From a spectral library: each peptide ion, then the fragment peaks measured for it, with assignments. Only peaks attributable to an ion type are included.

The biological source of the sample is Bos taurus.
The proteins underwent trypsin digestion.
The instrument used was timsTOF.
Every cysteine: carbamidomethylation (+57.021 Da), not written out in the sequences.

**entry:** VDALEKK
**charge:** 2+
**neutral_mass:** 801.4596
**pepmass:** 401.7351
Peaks
215.1052; 112 [b2]
258.1457; 59 [a3]
404.2478; 689 [y3]
517.3298; 472 [y4]
570.3581; 93 [y5-18]
588.3668; 984 [y5]
685.3762; 108 [y6-18]
703.3983; 1000 [y6]
//
Conf.: 90%

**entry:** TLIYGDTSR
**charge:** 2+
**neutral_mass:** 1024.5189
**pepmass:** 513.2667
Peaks
328.2184; 56 [b3]
363.2010; 65 [y3]
478.2293; 50 [y4]
535.2442; 557 [y5]
681.2819; 24 [y6-17]
698.3074; 1000 [y6]
811.3917; 723 [y7]
924.4670; 28 [y8]
//
Conf.: 99%

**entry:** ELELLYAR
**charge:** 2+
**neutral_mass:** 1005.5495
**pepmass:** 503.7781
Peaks
215.1382; 70 [a2]
225.1235; 12 [b2-18]
229.1295; 18 [y2-17]
235.1061; 13 [internal-YA]
243.1325; 57 [b2]
246.1562; 29 [y2]
277.1518; 13 [internal-LY]
354.1617; 50 [b3-18]
356.2123; 30 [internal-LEL]
372.1765; 37 [b3]
392.1895; 82 [y3-17]
409.2154; 508 [y3]
439.2534; 28 [y7^2]
467.2440; 31 [b4-18]
485.2563; 33 [b4]
519.2771; 20 [internal-ELLY]
522.2986; 773 [y4]
635.3813; 839 [y5]
746.4113; 214 [y6-18]
764.4236; 1000 [y6]
877.5049; 19 [y7]
//
Conf.: 99%